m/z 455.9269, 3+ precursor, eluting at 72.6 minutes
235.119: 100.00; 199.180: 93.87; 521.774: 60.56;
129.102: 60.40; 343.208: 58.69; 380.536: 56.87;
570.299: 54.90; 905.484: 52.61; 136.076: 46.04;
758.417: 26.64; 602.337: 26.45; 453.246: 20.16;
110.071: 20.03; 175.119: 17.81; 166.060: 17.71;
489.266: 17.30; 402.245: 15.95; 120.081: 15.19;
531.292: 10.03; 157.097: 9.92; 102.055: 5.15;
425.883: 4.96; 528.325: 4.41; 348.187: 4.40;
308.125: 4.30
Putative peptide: LIPHFTEGKPAR, very high
Modifications: none; Elemental formula: C63H100N18O16; Precursor mass error: +1.8 ppm; Matched intensity: 74%; Source protein: Ribosome-binding ATPase YchF (ychF, Q88PX9); Protein's organism: Pseudomonas putida
Peaks accounted for:
235.119	int. PH
199.180	a2
521.774	y9²⁺
343.208	y3
380.536	y10³⁺
570.299	y10²⁺
905.484	y8
758.417	y7
453.246	y8²⁺
110.071	Imm-H
175.119	y1
120.081	Imm-F
102.055	Imm-E
528.325	y5
348.187	y9³⁺

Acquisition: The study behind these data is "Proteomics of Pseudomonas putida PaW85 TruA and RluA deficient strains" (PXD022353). The sample was taken from Pseudomonas putida KT2440. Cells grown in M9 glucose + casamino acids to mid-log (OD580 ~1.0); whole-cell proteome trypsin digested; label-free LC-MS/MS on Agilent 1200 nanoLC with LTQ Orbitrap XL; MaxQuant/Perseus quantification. Sample details: strain: PaW85 (KT2440 isogenic); material: whole cells; genotype: rluA deletion; medium: M9 glucose + casamino acids; time: mid-log phase. The protease used was trypsin. Instrument | LTQ Orbitrap XL.